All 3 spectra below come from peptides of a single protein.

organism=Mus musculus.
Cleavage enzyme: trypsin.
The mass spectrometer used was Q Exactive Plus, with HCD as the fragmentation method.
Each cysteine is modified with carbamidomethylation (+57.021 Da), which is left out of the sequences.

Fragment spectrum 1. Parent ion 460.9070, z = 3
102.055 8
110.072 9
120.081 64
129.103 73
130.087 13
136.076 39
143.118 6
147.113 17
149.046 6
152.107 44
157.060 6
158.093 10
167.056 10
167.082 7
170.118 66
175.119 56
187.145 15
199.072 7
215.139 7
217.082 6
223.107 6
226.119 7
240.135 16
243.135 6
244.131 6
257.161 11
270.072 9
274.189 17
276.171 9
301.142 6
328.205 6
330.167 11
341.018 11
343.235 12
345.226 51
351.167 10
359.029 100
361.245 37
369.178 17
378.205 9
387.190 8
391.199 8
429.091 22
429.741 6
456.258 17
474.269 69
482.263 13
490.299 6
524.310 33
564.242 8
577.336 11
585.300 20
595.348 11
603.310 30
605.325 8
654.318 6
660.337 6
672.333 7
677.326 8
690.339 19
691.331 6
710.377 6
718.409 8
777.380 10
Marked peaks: y1+ 147.113 | y2+ 361.245 | y3+ 524.310 | y4+ 595.348 | y5+ 710.377 | b3+ 387.190 | y1-H2O+ 129.103 | y1-NH3+ 130.087 | y2-H2O+ 343.235 | y4-H2O+ 577.336 | b2-H2O+ 240.135 | b3-H2O+ 369.178 | b4-H2O+ 482.263 | b6-NH3+ 654.318 | a1+ 102.055 | imm Y 136.076
Candidate peptides:
1) EKELGNDAYK[hydroxyisobutyryl]K (confidence 90%)

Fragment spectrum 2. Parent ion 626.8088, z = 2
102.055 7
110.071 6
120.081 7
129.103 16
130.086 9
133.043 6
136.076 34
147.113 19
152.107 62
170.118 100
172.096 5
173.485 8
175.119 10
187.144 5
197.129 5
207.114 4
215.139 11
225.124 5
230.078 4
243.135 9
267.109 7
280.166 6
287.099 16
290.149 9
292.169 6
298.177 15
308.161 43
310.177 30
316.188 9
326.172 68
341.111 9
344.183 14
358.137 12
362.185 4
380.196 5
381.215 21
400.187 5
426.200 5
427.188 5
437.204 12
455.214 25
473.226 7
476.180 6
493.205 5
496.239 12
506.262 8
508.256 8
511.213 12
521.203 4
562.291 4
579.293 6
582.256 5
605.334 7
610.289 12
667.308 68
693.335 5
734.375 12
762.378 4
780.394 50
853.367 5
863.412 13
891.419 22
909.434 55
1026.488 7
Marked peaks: y1+ 147.113 | y2+ 310.177 | y3+ 381.215 | y4+ 496.239 | y5+ 610.289 | y6+ 667.308 | y7+ 780.394 | y8+ 909.434 | y9++ 562.291 | b2+ 344.183 | b3+ 473.226 | y1-H2O+ 129.103 | y1-NH3+ 130.086 | y2-H2O+ 292.169 | y7-H2O+ 762.378 | y8-H2O+ 891.419 | b2-H2O+ 326.172 | a1+ 102.055 | a2+ 316.188 | int EL-CO 215.139 | int EL-H2O 225.124 | int ND 230.078 | int EL 243.135 | int GND 287.099 | int GNDA 358.137 | imm Y 136.076
Candidate peptides:
1) EK[hydroxyisobutyryl]ELGNDAYK (confidence 90%)

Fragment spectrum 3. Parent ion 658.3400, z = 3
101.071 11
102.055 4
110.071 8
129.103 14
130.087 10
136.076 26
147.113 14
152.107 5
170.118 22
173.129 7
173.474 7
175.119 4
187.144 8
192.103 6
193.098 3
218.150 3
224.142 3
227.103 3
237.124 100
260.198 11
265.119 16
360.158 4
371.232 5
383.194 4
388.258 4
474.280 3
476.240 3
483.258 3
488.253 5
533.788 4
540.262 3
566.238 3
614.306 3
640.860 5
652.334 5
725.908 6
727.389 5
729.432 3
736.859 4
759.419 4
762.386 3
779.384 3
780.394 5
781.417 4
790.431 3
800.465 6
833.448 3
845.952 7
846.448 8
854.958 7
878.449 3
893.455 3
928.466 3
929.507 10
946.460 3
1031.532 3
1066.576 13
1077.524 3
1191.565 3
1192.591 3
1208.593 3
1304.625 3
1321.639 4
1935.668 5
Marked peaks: y1+ 147.113 | y2+ 260.198 | y3+ 388.258 | y6+ 729.432 | y7+ 800.465 | y8+ 929.507 | y9+ 1066.576 | y9++ 533.788 | y10++ 640.860 | y12++ 725.908 | y13++ 790.431 | y14++ 854.958 | b2+ 265.119 | y1-H2O+ 129.103 | y1-NH3+ 130.087 | y3-NH3+ 371.232 | y13-H2O++ 781.417 | y14-H2O++ 845.952 | a2+ 237.124 | prec-H2O+++ 652.334 | imm Q 101.071 | imm E 102.055 | imm H 110.071 | imm Y 136.076 | y14-H2O++ 13C 846.448
Candidate peptides:
1) TYEEGLK[hydroxyisobutyryl]HEANNLQLK (confidence 90%)

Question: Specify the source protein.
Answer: Stress-induced-phosphoprotein 1 (Stip1, Q60864).

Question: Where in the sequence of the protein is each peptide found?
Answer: TYEEGLKHEANNLQLK (94-109), EKELGNDAYK (228-237), EKELGNDAYKK (228-238).

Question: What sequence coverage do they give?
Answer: Out of 543 residues, 27; that is 5%.